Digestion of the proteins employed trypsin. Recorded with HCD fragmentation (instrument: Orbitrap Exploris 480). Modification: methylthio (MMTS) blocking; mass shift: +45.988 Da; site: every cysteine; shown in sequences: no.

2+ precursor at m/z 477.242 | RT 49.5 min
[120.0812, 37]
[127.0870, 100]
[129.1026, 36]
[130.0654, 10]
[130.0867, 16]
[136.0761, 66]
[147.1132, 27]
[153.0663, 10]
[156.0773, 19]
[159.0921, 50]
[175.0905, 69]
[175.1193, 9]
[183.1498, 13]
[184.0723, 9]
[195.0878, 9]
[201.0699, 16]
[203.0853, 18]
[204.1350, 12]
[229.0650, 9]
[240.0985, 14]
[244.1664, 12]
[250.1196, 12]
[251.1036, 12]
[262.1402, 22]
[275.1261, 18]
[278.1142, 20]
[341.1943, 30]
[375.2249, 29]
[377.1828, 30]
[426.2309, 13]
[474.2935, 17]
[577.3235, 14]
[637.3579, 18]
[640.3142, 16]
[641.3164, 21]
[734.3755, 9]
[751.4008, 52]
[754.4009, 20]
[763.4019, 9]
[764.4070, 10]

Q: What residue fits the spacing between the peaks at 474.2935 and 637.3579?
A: gap=163.0644; residue=tyrosine (Y); residue mass=163.0633

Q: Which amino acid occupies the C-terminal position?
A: Residue: lysine (K).

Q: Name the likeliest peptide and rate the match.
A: AMNYVIDK
Probability correct: 0.99

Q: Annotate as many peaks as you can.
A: {"y1-H2O": 129.1026, "y1-NH3": 130.0867, "Y immonium": 136.0761, "y1": 147.1132, "a2": 175.0905, "b2": 203.0853, "y2": 262.1402, "y3": 375.2249, "int NYV": 377.1828, "y4": 474.2935, "y5": 637.3579, "y6-NH3": 734.3755, "y6": 751.4008}

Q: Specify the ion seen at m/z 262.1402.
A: The ion y2 gives the peak at m/z 262.1402; it corresponds to the last 2 residues (DK), charge 1+.

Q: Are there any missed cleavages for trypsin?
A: No, none.

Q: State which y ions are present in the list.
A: y1, y2, y3, y4, y5 and y6.

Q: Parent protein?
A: Probable voltage-gated potassium channel subunit beta (KAB1, O23016), residues 136 to 143.